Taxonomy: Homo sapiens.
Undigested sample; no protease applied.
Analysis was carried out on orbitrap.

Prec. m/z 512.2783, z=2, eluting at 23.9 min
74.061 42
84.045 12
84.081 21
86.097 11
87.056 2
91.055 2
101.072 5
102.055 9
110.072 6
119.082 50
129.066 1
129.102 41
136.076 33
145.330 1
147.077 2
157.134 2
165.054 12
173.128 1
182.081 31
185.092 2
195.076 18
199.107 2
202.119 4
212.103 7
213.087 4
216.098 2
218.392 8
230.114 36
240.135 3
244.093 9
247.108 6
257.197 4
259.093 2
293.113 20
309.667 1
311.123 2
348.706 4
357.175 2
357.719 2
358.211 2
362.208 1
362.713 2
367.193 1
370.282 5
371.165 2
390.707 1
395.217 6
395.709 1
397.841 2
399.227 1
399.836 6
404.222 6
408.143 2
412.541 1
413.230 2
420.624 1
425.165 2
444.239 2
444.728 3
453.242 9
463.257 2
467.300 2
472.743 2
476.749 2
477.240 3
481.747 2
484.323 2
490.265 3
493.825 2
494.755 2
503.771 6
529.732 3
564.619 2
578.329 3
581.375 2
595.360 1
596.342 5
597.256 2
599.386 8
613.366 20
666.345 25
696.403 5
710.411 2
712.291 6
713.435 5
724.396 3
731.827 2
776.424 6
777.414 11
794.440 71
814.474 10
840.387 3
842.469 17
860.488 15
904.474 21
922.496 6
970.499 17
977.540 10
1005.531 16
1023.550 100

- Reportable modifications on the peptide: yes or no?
  No modification to report.

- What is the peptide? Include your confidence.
  TQKKLNEY
ID confidence: near certain

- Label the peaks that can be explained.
  74.061	a1
84.045	imm. E-H2O
84.081	imm. K-NH3
86.097	imm. L/I
87.056	imm. N
101.072	imm. Q
102.055	imm. E
136.076	imm. Y
182.081	y1
202.119	a2
212.103	b2-H2O
213.087	b2-NH3
216.098	NE-CO internal
230.114	b2
244.093	NE internal
257.197	KK internal
293.113	y2-H2O
311.123	y2
348.706	b6-NH3^2+
357.175	LNE internal
358.211	b3
370.282	KKL internal
408.143	y3-NH3
413.230	b7-NH3^2+
425.165	y3
453.242	y7-NH3^2+
484.323	KKLN internal
581.375	b5-H2O
599.386	b5
666.345	y5
696.403	b6-NH3
713.435	b6
776.424	y6-H2O
777.414	y6-NH3
794.440	y6
814.474	a7
842.469	b7
922.496	y7
1023.550	precursor

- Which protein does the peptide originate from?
  Ubiquitin-like modifier-activating enzyme ATG7 (ATG7, O95352), residues 31 to 38.

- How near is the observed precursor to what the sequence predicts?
  By calculation the m/z is 512.2771, which means an error of +2.3 ppm.

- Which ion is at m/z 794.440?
  m/z 794.440 represents y6, namely the last 6 residues (KKLNEY), charge 1+.